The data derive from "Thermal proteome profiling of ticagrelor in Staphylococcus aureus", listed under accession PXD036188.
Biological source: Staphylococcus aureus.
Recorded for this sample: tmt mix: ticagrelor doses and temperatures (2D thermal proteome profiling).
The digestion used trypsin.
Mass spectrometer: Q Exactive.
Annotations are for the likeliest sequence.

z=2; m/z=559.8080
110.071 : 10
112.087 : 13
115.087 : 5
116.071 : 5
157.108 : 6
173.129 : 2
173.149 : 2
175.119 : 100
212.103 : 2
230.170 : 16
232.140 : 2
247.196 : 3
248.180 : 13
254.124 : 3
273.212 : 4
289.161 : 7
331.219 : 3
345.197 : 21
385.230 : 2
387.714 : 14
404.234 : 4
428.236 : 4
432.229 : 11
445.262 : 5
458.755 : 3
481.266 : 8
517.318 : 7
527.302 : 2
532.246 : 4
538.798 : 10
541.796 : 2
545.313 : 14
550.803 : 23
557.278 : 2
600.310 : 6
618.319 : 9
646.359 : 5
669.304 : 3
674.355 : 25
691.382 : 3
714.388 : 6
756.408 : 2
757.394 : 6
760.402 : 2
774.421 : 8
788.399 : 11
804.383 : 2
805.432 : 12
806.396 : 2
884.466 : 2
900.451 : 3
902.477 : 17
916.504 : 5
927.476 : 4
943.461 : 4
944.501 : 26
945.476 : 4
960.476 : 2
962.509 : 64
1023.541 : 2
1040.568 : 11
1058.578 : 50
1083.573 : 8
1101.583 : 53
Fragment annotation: 112.087 (R-NH3 immonium), 157.108 (y1-H2O), 175.119 (y1), 230.170 (intact tag), 331.219 (y2), 345.197 (b1), 387.714 (y6^2), 404.234 (a2), 428.236 (y3-NH3), 432.229 (b2), 445.262 (y3), 517.318 (a3), 527.302 (b3-H2O), 545.313 (b3), 550.803 (precursor-H2O^2), 557.278 (y4-NH3), 646.359 (a4), 674.355 (b4), 756.408 (y6-H2O), 757.394 (y6-NH3), 760.402 (a5), 774.421 (y6), 788.399 (b5), 916.504 (a6), 927.476 (b6-NH3), 944.501 (b6)
Proposed peptide: [TMT6plex]-DSIENRR (0.99)
Molecular formula: C42[13C]4H80N15[15N]O16
Precursor error: -2.5 ppm
Explained intensity: 49%
Bond coverage: 6 of 6
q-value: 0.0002
From protein: Immunoglobulin-binding protein Sbi (sbi, Q931F4)
Species: Staphylococcus aureus
Neutral mass: 1117.601 Da